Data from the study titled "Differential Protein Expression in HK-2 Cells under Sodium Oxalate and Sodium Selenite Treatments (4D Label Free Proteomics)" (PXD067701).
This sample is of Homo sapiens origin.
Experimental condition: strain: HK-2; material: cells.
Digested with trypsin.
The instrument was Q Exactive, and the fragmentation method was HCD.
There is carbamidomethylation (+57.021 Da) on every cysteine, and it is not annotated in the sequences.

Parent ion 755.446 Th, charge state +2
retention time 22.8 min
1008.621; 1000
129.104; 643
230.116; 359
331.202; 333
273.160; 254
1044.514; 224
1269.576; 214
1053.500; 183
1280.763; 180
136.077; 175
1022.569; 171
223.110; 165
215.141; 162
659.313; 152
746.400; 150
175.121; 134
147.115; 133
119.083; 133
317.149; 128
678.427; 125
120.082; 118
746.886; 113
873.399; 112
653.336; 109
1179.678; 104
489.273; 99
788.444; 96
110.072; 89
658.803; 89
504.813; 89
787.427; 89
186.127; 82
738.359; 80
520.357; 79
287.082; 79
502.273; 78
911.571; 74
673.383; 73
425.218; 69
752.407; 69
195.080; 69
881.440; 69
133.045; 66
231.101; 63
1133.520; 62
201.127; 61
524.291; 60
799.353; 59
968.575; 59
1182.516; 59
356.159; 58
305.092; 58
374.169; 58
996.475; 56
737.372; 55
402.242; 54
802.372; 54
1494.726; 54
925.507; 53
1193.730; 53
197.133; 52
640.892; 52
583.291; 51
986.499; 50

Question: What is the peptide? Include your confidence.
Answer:
1) TQSGKPPLLVSAPSK 99%

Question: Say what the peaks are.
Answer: 147.115 (y_1); 331.202 (y_3); 402.242 (y_4); 489.273 (y_5); 911.571 (y_9); 1008.621 (y_10); 504.813 (y_10^2); 1193.730 (y_12); 1280.763 (y_13); 640.892 (y_13^2); 230.116 (b_2); 317.149 (b_3); 374.169 (b_4); 502.273 (b_5); 1179.678 (b_12); 129.104 (y_1-H2O); 356.159 (b_4-H2O); 673.383 (b_14-H2O^2); 273.160 (int. SGK); 520.357 (int. PPLLV)

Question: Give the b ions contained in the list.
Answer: b2, b3, b4, b5 and b12.

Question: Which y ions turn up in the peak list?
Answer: y1, y3, y4, y5, y9, y10, y12 and y13.